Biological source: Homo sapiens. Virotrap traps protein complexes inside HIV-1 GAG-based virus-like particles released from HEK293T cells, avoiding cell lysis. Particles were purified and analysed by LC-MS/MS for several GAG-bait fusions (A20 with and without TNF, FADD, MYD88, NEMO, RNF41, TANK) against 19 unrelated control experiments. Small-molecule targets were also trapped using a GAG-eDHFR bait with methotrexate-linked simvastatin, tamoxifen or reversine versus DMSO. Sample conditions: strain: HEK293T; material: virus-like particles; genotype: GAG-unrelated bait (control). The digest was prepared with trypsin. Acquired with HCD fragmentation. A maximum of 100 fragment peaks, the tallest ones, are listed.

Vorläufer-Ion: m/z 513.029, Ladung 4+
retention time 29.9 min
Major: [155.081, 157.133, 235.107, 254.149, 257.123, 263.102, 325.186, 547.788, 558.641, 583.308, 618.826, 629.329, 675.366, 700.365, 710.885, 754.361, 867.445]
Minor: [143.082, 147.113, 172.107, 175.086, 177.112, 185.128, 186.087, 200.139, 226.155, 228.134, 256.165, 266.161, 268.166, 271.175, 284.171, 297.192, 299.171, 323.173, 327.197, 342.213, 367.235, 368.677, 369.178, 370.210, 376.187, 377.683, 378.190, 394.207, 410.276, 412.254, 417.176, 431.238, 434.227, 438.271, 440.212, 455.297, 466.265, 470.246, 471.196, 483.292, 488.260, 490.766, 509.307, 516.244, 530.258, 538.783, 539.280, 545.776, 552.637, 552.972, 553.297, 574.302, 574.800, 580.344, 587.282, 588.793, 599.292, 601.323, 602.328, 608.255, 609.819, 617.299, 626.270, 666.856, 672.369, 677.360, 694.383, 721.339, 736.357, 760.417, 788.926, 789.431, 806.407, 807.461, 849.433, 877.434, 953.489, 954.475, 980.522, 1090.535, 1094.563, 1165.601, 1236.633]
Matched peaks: 147.113 y1 +K, 284.171 y2 +H, 431.238 y3 +F, 488.260 y4 +G, 617.299 y5 +E, 754.361 y6 +H, 377.683 y6²⁺, 867.445 y7 +I, 434.227 y7²⁺, 980.522 y8 +I, 490.766 y8²⁺, 1094.563 y9 +N, 547.788 y9²⁺, 1165.601 y10 +A, 583.308 y10²⁺, 1236.633 y11 +A, 618.826 y11²⁺, 675.366 y12²⁺ +I, 710.885 y13²⁺ +A, 760.417 y14²⁺ +V, 788.926 y15²⁺ +G, 558.641 y16³⁺ +P, 263.102 b2 +DF, 376.187 b3 +I, 530.258 b5 +PG, 629.329 b6 +V, 700.365 b7 +A, 266.161 y2-H2O, 470.246 y4-H2O, 599.292 y5-H2O, 736.357 y6-H2O, 368.677 y6-H2O²⁺, 849.433 y7-H2O, 538.783 y9-H2O²⁺, 539.280 y9-NH3²⁺, 574.302 y10-H2O²⁺, 574.800 y10-NH3²⁺, 609.819 y11-H2O²⁺, 666.856 y12-NH3²⁺, 235.107 a2, 672.369 a7, 143.082 internal AA, 155.081 internal PG, 157.133 internal AI-CO, 185.128 internal AI, 186.087 internal AN, 200.139 internal NI-CO, 228.134 internal NI, 254.149 internal PGV, 256.165 internal AIA, 257.123 internal AAN, 268.166 internal IPG, 299.171 internal ANI, 325.186 internal PGVA, 367.235 internal IPGV, 370.210 internal IAAN, 412.254 internal ANII, 438.271 internal PGVAI, 471.196 internal HEGF, 509.307 internal PGVAIA, 789.431 y15²⁺ isotope
Call: DFIPGVAIAANIIHEGFHK (confidence 0.99)
Molecular formula: C96H145N25O25 | Calculated monoisotopic mass: 2048.0843 Da | Intensity explained: 84% | From protein: Toll-like receptor 4 (TLR4, O00206) | Location: 711-729 | Species: Homo sapiens | Residues the ladder does not order: D1-F2